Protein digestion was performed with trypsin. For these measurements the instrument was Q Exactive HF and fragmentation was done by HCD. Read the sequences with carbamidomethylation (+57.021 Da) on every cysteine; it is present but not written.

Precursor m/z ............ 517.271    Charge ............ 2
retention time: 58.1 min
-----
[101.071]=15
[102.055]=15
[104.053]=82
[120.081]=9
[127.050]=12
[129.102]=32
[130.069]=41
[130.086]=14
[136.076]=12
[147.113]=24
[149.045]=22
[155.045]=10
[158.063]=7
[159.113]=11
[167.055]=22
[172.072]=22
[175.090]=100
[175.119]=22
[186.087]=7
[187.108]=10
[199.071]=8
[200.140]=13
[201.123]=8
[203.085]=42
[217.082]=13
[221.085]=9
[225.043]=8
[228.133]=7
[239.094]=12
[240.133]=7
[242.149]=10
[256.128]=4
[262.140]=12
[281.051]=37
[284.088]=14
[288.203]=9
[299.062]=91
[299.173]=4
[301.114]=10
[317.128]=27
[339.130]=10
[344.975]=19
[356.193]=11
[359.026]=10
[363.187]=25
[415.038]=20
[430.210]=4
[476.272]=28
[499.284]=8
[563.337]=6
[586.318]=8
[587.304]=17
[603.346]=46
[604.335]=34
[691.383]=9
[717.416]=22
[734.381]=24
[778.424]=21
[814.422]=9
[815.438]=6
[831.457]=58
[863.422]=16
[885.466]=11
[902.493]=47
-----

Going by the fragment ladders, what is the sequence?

Precursor neutral mass is 1032.527 Da (m/z 517.271, charge state 2+).

Stepping through the y ions from the C-terminus, beginning from water plus a proton (19.018):
y1 147.113: +128.095 = K
y2 262.140: +115.027 = D
y3 363.187: +101.047 = T
y4 476.272: +113.085 = L/I
y5 604.335: +128.063 = Q
y6 717.416: +113.081 = L/I
y7 831.457: +114.041 = N
y8 902.493: +71.036 = A
Subtract the last y ion from the whole peptide (MH+): 131.04 = M

b series, N-terminal end first, starting from the mass of a proton (1.007):
b2 203.085: +202.078 = possibly A + M, or D + S, or T + T
b3 317.128: +114.043 = N
b4 430.210: +113.082 = L/I

The assignment is MANLQLTDK, and calculation gives its mass as 1032.527 Da. The ladders do not distinguish L from I.

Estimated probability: 0.99
Fragment matches:
- Q immonium, 101.071
- M immonium, 104.053
- y_1-18, 129.102
- y_1-17, 130.086
- y_1, 147.113
- a_2, 175.090
- internal AN, 186.087
- internal TD-18, 199.071
- internal NL-28, 200.140
- b_2, 203.085
- internal TD, 217.082
- internal NL, 228.133
- internal LQ, 242.149
- y_2, 262.140
- internal ANL, 299.173
- b_3, 317.128
- internal NLQ, 356.193
- y_3, 363.187
- b_4, 430.210
- y_4, 476.272
- y_5-18, 586.318
- y_5-17, 587.304
- y_5, 604.335
- y_6, 717.416
- y_7-17, 814.422
- y_7, 831.457
- y_8-17, 885.466
- y_8, 902.493